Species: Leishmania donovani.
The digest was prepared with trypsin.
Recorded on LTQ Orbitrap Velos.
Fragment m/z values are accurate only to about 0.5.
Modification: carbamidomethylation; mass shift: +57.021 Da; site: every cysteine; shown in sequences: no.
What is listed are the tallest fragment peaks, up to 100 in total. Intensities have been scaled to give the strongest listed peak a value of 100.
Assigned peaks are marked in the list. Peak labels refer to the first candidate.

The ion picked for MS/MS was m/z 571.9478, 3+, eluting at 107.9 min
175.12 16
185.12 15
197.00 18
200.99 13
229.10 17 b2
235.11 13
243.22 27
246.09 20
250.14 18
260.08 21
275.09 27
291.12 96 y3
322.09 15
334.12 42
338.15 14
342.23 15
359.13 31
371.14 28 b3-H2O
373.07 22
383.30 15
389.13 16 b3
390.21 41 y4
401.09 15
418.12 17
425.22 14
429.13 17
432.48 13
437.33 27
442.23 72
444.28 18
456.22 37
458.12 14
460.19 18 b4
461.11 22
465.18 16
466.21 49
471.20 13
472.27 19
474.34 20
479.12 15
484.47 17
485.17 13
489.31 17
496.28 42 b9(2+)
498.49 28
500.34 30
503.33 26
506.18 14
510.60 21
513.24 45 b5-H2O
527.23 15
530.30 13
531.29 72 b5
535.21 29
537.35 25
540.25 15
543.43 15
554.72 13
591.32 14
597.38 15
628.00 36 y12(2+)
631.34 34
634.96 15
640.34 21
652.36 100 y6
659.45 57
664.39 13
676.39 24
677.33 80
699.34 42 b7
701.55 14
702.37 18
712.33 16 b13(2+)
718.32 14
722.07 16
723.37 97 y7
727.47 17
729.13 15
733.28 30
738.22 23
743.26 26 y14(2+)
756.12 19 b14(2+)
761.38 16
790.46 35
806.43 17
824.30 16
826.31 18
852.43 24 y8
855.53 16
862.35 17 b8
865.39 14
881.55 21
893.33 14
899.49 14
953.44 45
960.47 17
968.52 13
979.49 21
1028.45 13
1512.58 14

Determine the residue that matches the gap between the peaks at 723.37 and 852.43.
Observed difference: 129.06. Matching residue: glutamate (E). Residue mass: 129.04.

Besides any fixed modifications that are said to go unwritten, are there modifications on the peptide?
None to report.

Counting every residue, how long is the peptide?
The peptide is 16 residues long.

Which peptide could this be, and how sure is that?
EVCAAPAYEAVYVSGK (confidence 98%)

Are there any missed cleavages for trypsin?
Zero missed sites.

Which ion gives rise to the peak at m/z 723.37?
The peak at m/z 723.37 comes from y7, that is, the last 7 residues (AVYVSGK), charge 1+.